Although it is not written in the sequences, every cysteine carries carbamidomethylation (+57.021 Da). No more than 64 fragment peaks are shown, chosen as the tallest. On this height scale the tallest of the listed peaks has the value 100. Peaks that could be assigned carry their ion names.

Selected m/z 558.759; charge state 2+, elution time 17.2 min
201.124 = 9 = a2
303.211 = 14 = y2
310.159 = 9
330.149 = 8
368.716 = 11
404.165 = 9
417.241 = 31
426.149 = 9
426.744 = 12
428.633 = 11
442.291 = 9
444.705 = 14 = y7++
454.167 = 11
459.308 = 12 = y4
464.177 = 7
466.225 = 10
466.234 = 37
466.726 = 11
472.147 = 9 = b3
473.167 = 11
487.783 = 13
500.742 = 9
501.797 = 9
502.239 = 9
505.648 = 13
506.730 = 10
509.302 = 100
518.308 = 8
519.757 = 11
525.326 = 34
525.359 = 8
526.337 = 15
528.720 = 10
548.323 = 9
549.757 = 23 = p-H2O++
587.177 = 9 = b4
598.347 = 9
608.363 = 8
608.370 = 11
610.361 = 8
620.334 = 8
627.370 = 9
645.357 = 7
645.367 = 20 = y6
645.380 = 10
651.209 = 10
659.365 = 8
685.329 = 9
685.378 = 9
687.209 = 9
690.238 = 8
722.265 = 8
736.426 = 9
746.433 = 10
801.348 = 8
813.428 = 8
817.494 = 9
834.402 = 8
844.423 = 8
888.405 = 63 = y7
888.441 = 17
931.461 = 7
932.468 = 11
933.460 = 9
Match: DLY(+79.97)DAGVKR - 99%
Modified residues: phosphorylation on Y3; Monoisotopic mass: 1115.5012 Da; Cleavages seen: 5 of 8; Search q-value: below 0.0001

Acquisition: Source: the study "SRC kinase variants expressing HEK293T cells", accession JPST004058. Biological source: Homo sapiens. Conditions of this sample: strain: HEK293T; material: cell lysate; extract: TiO2 phosphopeptide enrichment. Enzyme: trypsin.